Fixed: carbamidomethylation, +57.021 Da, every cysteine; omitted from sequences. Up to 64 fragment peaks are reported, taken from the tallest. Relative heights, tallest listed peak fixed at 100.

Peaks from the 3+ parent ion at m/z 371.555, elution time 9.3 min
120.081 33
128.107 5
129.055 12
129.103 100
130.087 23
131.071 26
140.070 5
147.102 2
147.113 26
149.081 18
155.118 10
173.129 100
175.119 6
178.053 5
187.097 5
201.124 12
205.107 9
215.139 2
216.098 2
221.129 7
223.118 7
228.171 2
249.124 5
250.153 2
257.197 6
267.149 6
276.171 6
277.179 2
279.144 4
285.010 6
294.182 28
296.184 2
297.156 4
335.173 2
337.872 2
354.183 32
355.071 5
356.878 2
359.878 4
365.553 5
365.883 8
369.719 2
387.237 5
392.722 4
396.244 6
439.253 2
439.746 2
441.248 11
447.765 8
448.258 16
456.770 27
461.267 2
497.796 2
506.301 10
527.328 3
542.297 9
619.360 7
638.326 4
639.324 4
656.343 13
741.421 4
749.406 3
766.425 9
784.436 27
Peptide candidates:
- TVKKNTFFK (99%)
Mods: none; Formula: C53H85N13O13; Intensity explained: 69%; Backbone bonds with an ion: 8 of 8; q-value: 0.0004; Measured neutral mass: 1111.643 Da; Stretches of unproven order: none
Fragment annotation: 147.113 [y1] | 294.182 [y2] | 441.248 [y3] | 221.129 [y3(2+)] | 542.297 [y4] | 656.343 [y5] | 784.436 [y6] | 392.722 [y6(2+)] | 456.770 [y7(2+)] | 506.301 [y8(2+)] | 337.872 [y8(3+)] | 201.124 [b2] | 129.103 [y1-18] | 130.087 [y1-17] | 276.171 [y2-18] | 638.326 [y5-18] | 766.425 [y6-18] | 447.765 [y7-18(2+)] | 448.258 [y7-17(2+)] | 497.796 [y8-17(2+)] | 277.179 [b5-18(2+)] | 173.129 [a2] | 365.553 [p-18(3+)] | 365.883 [p-17(3+)] | 216.098 [internal NT] | 228.171 [internal VK] | 249.124 [internal TF] | 257.197 [internal KK] | 120.081 [immonium F]

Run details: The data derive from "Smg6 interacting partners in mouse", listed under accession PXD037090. Species of origin: Mus musculus. Digestion: trypsin. The fragmentation method was HCD, and the measurements were made on LTQ Orbitrap Elite.